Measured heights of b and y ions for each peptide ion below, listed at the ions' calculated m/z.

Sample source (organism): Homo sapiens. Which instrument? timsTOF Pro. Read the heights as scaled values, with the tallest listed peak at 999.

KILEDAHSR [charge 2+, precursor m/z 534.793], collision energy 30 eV
399.210, int 605 "y(3)+";
470.247, int 816 "y(4)+";
585.274, int 682 "y(5)+";
670.377, int 514 "b(6)+";
714.317, int 549 "y(6)+";
827.401, int 668 "y(7)+";
940.485, int 999 "y(8)+"

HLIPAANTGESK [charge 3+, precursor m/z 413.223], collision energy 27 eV
234.145, int 491 "y(2)+";
251.150, int 621 "b(2)+";
261.132, int 705 "y(5)++";
363.187, int 525 "y(3)+";
364.234, int 999 "b(3)+";
420.209, int 531 "y(4)+";
438.240, int 711 "b(9)++";
461.287, int 739 "b(4)+";
521.257, int 587 "y(5)+";
532.324, int 869 "b(5)+";
635.299, int 299 "y(6)+";
706.337, int 401 "y(7)+";
717.404, int 322 "b(7)+";
777.374, int 446 "y(8)+"

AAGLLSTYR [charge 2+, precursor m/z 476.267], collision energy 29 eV
313.187, int 62 "b(4)+";
338.182, int 107 "y(2)+";
439.230, int 146 "y(3)+";
526.262, int 999 "y(4)+";
639.346, int 702 "y(5)+";
752.430, int 90 "y(6)+";
809.452, int 404 "y(7)+";
880.489, int 156 "y(8)+"